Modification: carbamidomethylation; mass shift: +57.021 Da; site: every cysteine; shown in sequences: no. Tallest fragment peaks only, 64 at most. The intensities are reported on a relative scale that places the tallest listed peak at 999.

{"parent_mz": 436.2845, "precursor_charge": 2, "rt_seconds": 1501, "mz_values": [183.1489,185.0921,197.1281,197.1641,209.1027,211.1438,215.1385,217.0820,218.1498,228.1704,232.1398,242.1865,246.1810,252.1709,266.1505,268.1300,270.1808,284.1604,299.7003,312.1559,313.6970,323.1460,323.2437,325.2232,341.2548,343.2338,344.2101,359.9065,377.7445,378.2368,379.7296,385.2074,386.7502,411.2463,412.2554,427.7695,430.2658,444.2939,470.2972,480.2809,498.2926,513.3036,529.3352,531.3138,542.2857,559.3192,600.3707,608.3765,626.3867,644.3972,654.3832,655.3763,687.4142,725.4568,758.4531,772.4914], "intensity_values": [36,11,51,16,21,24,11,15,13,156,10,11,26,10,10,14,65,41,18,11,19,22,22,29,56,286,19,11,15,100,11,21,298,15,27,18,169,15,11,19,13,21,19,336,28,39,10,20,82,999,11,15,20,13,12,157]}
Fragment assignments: 246.1810 is y2, 343.2338 is y3, 430.2658 is y4, 531.3138 is y5, 644.3972 is y6, 772.4914 is y7, 386.7502 is y7 2+, 228.1704 is b2, 341.2548 is b3, 529.3352 is b5, 626.3867 is b6, 313.6970 is b6 2+, 725.4568 is b7, 325.2232 is y3-H2O, 412.2554 is y4-H2O, 513.3036 is y5-H2O, 377.7445 is y7-H2O 2+, 378.2368 is y7-NH3 2+, 211.1438 is b2-NH3, 323.2437 is b3-H2O, 608.3765 is b6-H2O, 427.7695 is precursor-NH3 2+, 185.0921 is internal SP, 197.1281 is internal PV, 215.1385 is internal IT, 242.1865 is internal KI, 266.1505 is internal SPV-H2O, 284.1604 is internal SPV, 385.2074 is internal TSPV
Peptide call: VKITSPVK
Assignment confidence: 0.99
Elemental formula: C40H74N10O11
Calculated monoisotopic mass: 870.5539 Da
Bonds covered: 7 of 7
Species: Chaetomium thermophilum
Order not shown by the fragments: none

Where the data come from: The sample is from Thermochaetoides thermophila. Sample conditions: material: purified mitochondrial complex I. Protein cleavage by trypsin. Instrument = Orbitrap Fusion Lumos; fragmentation = HCD.